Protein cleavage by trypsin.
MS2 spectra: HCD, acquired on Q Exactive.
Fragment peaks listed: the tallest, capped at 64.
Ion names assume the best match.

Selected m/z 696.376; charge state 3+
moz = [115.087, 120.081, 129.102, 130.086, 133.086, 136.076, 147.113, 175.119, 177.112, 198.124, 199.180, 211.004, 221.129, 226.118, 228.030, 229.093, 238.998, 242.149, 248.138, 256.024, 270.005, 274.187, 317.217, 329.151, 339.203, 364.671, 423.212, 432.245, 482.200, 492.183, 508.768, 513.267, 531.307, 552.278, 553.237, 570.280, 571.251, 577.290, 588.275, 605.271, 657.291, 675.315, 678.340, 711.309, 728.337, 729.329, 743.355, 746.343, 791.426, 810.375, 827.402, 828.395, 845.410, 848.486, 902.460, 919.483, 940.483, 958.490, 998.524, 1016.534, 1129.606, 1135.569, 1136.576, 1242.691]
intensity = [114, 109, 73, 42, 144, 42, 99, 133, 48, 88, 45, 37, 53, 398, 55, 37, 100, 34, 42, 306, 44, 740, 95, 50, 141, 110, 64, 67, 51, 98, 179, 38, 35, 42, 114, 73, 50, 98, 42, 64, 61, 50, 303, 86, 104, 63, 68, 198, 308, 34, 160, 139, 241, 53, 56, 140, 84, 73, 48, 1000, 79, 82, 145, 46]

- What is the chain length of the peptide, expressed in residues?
  Length: 20 residues.

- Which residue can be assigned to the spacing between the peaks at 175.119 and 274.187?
  gap=99.068; residue=valine (V); residue mass=99.068

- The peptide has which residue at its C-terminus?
  Arginine, written R.

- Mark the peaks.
  120.081 F immonium; 175.119 y1+; 198.124 internal-PQ-CO; 226.118 internal-PQ; 242.149 internal-QL; 248.138 a2+; 274.187 y2+; 339.203 internal-LPQ; 508.768 y9++; 513.267 internal-PSASAV; 571.251 b6-NH3+; 577.290 y5+; 588.275 b6+; 657.291 b7-H2O+; 675.315 b7+; 678.340 y6+; 728.337 b8-H2O+; 729.329 b8-NH3+; 746.343 b8+; 791.426 y7+; 827.402 b9-H2O+; 828.395 b9-NH3+; 845.410 b9+; 902.460 y8-NH3+; 919.483 y8+; 940.483 b10-H2O+; 958.490 b10+; 998.524 y9-H2O+; 1016.534 y9+; 1129.606 y10+; 1242.691 y11+

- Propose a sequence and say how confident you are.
  1. QFGPSASAVILPQLTSTDVR (firm)

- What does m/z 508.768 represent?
  The m/z 508.768 peak is y9++, meaning the last 9 residues (PQLTSTDVR), charge 2+.

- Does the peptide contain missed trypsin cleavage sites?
  Count: 0.

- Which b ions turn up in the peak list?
  b6, b7, b8, b9 and b10.

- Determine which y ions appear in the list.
  y1, y2, y5, y6, y7, y8, y9, y10 and y11.